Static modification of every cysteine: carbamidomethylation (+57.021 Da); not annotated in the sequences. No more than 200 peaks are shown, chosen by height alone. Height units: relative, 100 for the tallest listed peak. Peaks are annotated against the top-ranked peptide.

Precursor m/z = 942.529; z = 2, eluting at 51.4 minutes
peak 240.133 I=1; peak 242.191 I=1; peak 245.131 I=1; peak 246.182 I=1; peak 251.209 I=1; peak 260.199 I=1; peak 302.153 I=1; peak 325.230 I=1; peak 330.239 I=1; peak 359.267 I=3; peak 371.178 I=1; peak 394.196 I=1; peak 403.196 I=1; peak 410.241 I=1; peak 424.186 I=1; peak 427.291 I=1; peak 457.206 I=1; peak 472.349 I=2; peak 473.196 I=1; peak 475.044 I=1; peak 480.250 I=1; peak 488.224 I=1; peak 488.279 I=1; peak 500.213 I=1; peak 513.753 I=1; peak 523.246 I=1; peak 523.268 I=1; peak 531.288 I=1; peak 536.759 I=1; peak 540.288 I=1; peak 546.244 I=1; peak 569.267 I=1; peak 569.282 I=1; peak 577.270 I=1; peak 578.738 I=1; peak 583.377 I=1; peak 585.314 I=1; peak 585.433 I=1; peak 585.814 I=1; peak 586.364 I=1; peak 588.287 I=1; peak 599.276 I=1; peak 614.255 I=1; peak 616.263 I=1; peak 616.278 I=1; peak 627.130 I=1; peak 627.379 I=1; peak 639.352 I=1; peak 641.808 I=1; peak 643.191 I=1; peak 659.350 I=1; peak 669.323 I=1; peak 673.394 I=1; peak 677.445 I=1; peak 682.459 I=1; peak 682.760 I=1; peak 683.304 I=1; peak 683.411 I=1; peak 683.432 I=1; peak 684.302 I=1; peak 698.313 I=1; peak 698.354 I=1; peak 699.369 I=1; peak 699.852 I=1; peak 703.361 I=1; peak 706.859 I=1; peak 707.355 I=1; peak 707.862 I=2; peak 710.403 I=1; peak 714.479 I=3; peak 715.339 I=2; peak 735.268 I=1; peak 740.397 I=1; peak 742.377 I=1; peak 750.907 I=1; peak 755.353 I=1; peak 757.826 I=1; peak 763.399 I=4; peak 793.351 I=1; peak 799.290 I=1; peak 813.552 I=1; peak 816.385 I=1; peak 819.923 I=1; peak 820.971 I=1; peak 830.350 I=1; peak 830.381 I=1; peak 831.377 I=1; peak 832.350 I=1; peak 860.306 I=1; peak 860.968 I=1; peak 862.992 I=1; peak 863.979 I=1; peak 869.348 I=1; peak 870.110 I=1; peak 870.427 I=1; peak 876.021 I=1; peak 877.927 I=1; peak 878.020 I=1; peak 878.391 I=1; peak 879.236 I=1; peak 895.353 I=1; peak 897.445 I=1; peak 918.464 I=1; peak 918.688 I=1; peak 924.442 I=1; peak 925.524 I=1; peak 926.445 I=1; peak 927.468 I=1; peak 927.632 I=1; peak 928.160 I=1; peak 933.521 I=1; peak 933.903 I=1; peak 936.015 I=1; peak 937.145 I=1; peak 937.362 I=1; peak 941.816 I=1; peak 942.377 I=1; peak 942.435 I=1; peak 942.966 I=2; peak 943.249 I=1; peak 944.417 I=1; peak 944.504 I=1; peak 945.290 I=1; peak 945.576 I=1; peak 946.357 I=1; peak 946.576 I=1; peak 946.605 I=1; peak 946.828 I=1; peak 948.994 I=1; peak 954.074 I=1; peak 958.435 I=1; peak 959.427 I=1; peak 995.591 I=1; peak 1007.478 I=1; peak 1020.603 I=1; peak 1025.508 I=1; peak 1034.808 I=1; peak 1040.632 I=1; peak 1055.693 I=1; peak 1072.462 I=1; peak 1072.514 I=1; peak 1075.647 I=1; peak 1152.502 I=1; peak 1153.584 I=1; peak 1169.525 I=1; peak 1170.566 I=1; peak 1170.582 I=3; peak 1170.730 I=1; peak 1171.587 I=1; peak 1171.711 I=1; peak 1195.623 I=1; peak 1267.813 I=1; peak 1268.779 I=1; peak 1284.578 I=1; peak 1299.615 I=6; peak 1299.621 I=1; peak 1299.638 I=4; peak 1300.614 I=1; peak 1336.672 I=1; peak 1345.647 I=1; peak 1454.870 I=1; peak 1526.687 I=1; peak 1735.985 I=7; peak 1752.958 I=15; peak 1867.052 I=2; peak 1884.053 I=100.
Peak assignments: y3 359.267; y4 472.349; y5 585.433; y6 714.479; y7 813.552; y11 1268.779; b2 245.131; b3 302.153; b6 616.278; b7 715.339; b8 830.381; b9 958.435; b11 1170.582; b12 1299.615; b16 1752.958; b7-NH3 698.313; p-H2O++ 933.521; p 1884.053; b8 iso1 831.377; b11 iso1 1171.587; b12 iso1 1300.614
Likeliest peptide: FPGENAVDQLVEIIKVL
Confidence: 0.90
Mods: none
Elemental formula: C87H142N20O26
Monoisotopic mass: 1883.0404 Da
Matched intensity: 63%
Bonds covered: 12 of 16
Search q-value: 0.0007
Measured neutral mass: 1883.043 Da
Order not shown by the fragments: F1-P2, E4-A6, K15-V16

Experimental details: Species of origin: Arabidopsis thaliana. The study maps in vitro phosphorylation sites of the Arabidopsis phosphatase BSU1 (Kelch domain, phosphatase domain and full-length protein) expressed in baculovirus-infected insect cells. The proteins were analysed alone (control) or after incubation with the GSK3 kinase BIN2 expressed in E. coli, with ATP and MgCl2. Digestion protease: chymotrypsin.